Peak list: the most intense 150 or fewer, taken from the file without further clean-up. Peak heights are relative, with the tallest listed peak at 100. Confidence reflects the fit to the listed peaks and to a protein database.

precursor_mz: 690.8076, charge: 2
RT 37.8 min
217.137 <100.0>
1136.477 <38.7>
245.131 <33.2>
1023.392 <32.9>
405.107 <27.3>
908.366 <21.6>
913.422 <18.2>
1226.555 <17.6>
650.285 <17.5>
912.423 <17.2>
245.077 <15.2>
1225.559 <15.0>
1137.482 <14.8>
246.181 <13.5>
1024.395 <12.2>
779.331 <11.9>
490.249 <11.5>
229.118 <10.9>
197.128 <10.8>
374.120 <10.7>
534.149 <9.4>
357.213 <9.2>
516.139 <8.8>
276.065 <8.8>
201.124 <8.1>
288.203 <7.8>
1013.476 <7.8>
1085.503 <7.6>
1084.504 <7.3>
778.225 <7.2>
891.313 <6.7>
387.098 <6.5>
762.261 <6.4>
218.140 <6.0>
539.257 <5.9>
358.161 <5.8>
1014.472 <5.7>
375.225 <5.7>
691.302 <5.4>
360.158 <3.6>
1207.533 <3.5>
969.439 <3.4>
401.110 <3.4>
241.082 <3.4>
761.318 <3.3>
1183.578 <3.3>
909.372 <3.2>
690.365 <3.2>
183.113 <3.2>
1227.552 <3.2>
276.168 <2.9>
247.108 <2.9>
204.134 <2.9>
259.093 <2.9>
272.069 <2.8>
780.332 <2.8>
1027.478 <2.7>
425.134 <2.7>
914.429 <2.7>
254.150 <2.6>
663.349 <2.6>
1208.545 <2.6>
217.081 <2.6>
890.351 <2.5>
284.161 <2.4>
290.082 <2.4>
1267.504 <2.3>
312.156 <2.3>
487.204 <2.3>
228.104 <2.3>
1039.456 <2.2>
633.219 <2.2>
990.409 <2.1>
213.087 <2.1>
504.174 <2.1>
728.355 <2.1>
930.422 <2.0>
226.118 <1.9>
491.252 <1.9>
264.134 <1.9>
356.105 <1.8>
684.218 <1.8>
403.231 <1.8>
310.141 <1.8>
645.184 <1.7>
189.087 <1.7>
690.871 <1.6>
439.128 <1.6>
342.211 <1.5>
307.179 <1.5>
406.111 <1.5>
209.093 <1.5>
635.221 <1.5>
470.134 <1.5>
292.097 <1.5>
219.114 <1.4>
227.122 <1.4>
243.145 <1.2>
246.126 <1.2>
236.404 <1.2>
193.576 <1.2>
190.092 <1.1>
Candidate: LMLDEEC[+57.0215]DEVK (99%)
Modified residues: carbamidomethylation on C7
Calculated mass: 1379.5949 Da
Matched intensity: 65%
Bonds covered: 9 of 10
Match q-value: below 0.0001
Protein match: Cilia- and flagella-associated protein 45 (LMXM_10_1150, E9ANC5)
Residues: 119-129
Measured neutral mass: 1379.601 Da
Order not shown by the fragments: V10-K11
Annotated peaks:
  246.181 y(2)
  375.225 y(3)
  490.249 y(4)
  650.285 y(5)
  779.331 y(6)
  908.366 y(7)
  1023.392 y(8)
  1136.477 y(9)
  1267.504 y(10)
  245.131 b(2)
  357.213 y(3)-H2O
  761.318 y(6)-H2O
  890.351 y(7)-H2O
  217.137 a(2)
  201.124 LD-CO internal
  217.081 DE-CO internal
  229.118 LD internal
  241.082 EE-H2O internal
  245.077 DE internal
  259.093 EE internal
  272.069 EC[+57.0215]-H2O internal
  276.065 C[+57.0215]D internal
  290.082 EC[+57.0215] internal
  356.105 DEE-H2O internal
  358.161 LDE internal
  360.158 MLD internal
  374.120 DEE internal
  387.098 EC[+57.0215]D-H2O internal
  405.107 EC[+57.0215]D internal
  487.204 LDEE internal
  504.174 C[+57.0215]DEV internal
  534.149 DEEC[+57.0215] internal
  218.140 a(2) M+1
  406.111 EC[+57.0215]D internal M+1
  491.252 y(4) M+1
  780.332 y(6) M+1
  909.372 y(7) M+1
  1024.395 y(8) M+1
  1137.482 y(9) M+1

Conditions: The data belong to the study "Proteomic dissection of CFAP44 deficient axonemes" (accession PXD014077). Organism: Leishmania mexicana MHOM/GT/2001/U1103. Recorded for this sample: strain: MHOM/GT/2001/U1103 Cas9 T7; material: flagellar skeletons (axonemes) of promastigotes; genotype: parental (Cas9 T7); extract: detergent- and salt-insoluble flagellar skeleton fraction. Peptides were produced with trypsin as the protease. For these measurements the instrument was Q Exactive and fragmentation was done by HCD.